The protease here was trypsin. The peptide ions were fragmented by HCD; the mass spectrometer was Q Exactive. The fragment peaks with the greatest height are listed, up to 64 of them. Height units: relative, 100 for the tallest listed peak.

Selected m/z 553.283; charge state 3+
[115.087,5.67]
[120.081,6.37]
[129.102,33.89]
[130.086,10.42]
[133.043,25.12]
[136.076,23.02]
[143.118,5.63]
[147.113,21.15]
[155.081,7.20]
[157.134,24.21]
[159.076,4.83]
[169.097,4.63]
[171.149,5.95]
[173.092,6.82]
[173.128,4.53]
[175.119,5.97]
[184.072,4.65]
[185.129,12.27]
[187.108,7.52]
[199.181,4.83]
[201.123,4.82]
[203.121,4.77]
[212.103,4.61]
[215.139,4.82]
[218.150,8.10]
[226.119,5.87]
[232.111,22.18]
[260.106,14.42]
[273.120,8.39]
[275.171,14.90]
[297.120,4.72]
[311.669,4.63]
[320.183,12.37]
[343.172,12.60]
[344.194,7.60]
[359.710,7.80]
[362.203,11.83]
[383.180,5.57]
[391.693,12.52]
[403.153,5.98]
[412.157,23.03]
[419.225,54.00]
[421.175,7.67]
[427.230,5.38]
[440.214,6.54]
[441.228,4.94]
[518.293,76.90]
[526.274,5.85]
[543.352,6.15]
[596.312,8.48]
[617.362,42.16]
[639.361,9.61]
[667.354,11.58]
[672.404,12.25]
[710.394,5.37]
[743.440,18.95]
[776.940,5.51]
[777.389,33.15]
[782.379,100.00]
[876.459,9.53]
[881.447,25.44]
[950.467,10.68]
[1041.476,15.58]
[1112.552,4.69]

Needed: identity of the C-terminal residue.
It is lysine (K).

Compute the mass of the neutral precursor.
The m/z less the proton mass (1.00728), all multiplied by 3, is 1656.827 Da.

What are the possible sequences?
ADRPNIDVC[Carbamidomethyl]VVGSGAK [very high, 99%]

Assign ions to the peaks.
782.379 (b7), 518.293 (y6), 419.225 (y5), 617.362 (y7), 129.102 (y1-H2O), 777.389 (y8), 881.447 (b8), 133.043 (C(cam) immonium), 232.111 (int VC[Carbamidomethyl]-CO), 147.113 (y1), 1041.476 (b9), 275.171 (y3), 260.106 (int VC[Carbamidomethyl]), 343.172 (b3), 391.693 (b7^2), 362.203 (y4), 667.354 (b6), 130.086 (y1-NH3), 639.361 (a6), 876.459 (y9), 273.120 (int GSGA), 218.150 (y2), 344.194 (y4-H2O), 173.092 (y4-NH3^2), 440.214 (int PNID), 383.180 (b7-NH3^2), 441.228 (b8^2), 159.076 (a2), 201.123 (y2-NH3), 212.103 (b4-NH3^2)

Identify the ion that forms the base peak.
It is b7 at m/z 782.379: the first 7 residues (ADRPNID), charge 1+.

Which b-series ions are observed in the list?
b3, b6, b7, b8 and b9.